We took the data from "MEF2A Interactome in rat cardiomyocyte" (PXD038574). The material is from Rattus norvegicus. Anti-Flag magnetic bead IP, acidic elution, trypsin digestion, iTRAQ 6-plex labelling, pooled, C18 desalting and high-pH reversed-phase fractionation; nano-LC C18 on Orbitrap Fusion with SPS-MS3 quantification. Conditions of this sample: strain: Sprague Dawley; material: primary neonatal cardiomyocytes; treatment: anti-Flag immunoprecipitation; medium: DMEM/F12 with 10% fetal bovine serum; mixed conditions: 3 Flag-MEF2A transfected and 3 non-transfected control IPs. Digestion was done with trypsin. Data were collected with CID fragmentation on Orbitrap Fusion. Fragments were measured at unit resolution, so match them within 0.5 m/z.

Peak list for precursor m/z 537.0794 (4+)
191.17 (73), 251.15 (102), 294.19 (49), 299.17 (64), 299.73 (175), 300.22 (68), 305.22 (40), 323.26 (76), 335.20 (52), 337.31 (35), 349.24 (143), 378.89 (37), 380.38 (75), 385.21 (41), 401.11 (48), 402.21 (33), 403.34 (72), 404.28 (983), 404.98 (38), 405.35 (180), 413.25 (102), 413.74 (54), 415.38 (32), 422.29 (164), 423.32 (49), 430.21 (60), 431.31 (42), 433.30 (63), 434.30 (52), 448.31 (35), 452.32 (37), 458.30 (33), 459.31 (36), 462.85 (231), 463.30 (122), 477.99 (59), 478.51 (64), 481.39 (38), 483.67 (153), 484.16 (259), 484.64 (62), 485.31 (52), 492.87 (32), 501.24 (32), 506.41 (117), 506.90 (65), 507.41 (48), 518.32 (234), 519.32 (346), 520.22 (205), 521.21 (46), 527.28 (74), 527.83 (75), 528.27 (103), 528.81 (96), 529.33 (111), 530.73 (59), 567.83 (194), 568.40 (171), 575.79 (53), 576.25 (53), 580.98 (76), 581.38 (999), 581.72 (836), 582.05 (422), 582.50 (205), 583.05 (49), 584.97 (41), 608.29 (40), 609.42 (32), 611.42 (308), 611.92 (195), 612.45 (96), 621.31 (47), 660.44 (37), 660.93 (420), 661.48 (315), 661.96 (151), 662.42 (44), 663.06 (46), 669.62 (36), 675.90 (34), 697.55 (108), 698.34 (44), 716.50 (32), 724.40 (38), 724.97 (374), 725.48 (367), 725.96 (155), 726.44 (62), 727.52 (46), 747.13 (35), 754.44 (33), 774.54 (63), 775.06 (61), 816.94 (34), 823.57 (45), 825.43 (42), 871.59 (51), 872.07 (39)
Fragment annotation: y6++ (519.32); y7++ (567.83); y9++ (660.93); y10++ (724.97); y13+++ (581.38); b1 (404.28); b2 (501.24); b4 (697.55); b5 (825.43); b7++ (506.41); y5++ or b6++ (462.85); y8++ or b9++ (611.42)
Top hit: (+304.21)-VPPVQVSPLIK(+304.21)FGR 0.99
Modified residues: an iTRAQ 8-plex tag on the N-terminus and an iTRAQ 8-plex tag on K11
Chemical formula: C87[13C]14H169N25[15N]2O23
Calculated mass: 2144.3295 Da
Precursor error: -19.1 ppm
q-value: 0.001
Source protein: ATP synthase F(0) complex subunit e, mitochondrial (Atp5me, P29419)
Protein positions: 2-15
Measured neutral mass: 2144.288 Da